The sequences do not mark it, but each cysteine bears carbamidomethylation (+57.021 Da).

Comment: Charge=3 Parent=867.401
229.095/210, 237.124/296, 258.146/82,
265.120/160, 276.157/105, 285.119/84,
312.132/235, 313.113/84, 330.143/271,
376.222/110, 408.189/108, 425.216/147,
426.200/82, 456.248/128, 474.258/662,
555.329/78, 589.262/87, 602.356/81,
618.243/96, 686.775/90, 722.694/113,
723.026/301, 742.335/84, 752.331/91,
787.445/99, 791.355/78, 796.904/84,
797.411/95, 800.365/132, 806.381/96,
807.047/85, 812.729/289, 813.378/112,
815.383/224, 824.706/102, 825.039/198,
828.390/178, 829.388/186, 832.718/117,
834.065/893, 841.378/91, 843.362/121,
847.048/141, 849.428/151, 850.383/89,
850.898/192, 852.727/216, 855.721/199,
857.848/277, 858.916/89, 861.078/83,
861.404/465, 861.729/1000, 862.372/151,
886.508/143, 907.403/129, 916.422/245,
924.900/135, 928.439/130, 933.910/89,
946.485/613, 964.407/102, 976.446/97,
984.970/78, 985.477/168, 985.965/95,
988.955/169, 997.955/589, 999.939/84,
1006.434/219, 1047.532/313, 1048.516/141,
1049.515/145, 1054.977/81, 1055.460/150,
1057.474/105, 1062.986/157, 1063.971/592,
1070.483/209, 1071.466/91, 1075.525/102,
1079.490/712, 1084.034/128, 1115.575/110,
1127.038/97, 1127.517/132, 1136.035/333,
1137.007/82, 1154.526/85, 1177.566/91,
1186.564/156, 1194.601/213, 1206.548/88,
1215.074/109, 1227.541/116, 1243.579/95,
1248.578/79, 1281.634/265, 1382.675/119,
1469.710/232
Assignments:
y2 +EK 276.157
y4 +PT 474.258
y5 +K 602.356
y7 +NA 787.445
y8 +V 886.508
y10 +ND 1115.575
y14^2+ 815.383
y15^2+ +A 850.898
y16^2+ +M 916.422
y17^2+ +Y 997.955
y18^2+ +Y 1079.490
y19^2+ +L 1136.035
y20^2+ +T 1186.564
y21^2+ +G 1215.074
y22^2+ +G 1243.579
y22^3+ 829.388
b3 +NGG 229.095
b4 +T 330.143
b12^2+ 686.775
b15^2+ +LND 857.848
b17^2+ +VN 964.407
b18^2+ +A 999.939
b19^2+ +K 1063.971
b22^2+ +PTE 1227.541
y2-18 258.146
y4-18 456.248
y14-18^2+ 806.381
y16-18^2+ 907.403
y17-18^2+ 988.955
y18-18^2+ 1070.483
y19-18^2+ 1127.038
y19-17^2+ 1127.517
y20-18^2+ 1177.566
y21-17^2+ 1206.548
b4-18 312.132
b4-17 313.113
b5-18 425.216
b5-17 426.200
b6-17 589.262
b7-17 752.331
b19-18^2+ 1054.977
b19-17^2+ 1055.460
b21-17^2+ 1154.526
prec-18^3+ 861.404
prec-17^3+ 861.729
Leading candidate: NGGTLYYMAPEHLNDVNAKPTEK with a calcium ion in place of two protons (+37.947 Da); the site is not settled
How sure: 0.90
Protein match: Receptor-interacting serine/threonine-protein kinase 1 (RIPK1, Q13546)
Protein positions: 186-208
Taxon: Homo sapiens

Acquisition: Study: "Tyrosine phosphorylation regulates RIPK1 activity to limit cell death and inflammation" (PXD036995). Organism(s): Homo sapiens. Experimental condition: strain: HEK293T; material: cells; genotype: overexpression of Flag-tagged human RIPK1; treatment: anti-Flag pull-down of Flag-RIPK1; extract: anti-Flag immunoprecipitate, in-gel tryptic digest. The protein sample was treated with trypsin for digestion. Instrument = Orbitrap Fusion; fragmentation = HCD.